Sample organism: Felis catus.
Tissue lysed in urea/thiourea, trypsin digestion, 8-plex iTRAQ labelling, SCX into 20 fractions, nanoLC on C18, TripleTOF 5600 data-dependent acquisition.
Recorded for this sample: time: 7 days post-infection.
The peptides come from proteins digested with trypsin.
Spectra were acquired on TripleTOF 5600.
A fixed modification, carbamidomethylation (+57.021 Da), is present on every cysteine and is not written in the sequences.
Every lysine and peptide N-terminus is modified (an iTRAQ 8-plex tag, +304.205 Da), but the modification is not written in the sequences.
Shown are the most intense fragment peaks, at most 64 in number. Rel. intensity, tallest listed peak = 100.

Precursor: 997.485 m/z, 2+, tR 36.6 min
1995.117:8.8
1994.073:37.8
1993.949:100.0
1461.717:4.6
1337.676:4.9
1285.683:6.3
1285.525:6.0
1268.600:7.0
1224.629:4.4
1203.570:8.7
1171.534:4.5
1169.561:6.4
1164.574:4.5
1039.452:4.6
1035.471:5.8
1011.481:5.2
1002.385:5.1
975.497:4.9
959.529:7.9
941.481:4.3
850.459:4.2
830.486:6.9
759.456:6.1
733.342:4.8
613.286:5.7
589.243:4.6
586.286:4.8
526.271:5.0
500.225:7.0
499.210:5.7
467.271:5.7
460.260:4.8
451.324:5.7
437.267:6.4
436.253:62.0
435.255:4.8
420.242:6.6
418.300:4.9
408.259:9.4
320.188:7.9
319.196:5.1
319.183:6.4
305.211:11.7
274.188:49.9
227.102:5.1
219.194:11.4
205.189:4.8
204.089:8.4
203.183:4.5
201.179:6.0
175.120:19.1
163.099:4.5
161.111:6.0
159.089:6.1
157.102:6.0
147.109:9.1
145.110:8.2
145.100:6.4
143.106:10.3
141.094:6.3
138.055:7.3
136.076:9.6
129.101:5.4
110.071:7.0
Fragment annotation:
  175.120 y1 +R
  274.188 y2 +V
  830.486 y8
  959.529 y9 +E
  1203.570 y11 +ED
  436.253 b1 +M
  1035.471 b6
  408.259 a1
  305.211 tag ion
Candidate: MPEEEDEAASVLDVR (fairly high, 90%)
Mods: only the fixed ones | Molecular formula: C76[13C]7H136N21[15N]O32S | Calculated monoisotopic mass: 1992.9617 Da | Matched intensity: 28% | Cleavages seen: 6 of 14 | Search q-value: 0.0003 | Protein: REST corepressor 1 (RCOR1, A0ABI7X5R6) | Position in protein: 468-482 | Neutral mass: 1992.955 Da | Stretches of unproven order: P2-E4, E5-D6, A8-D13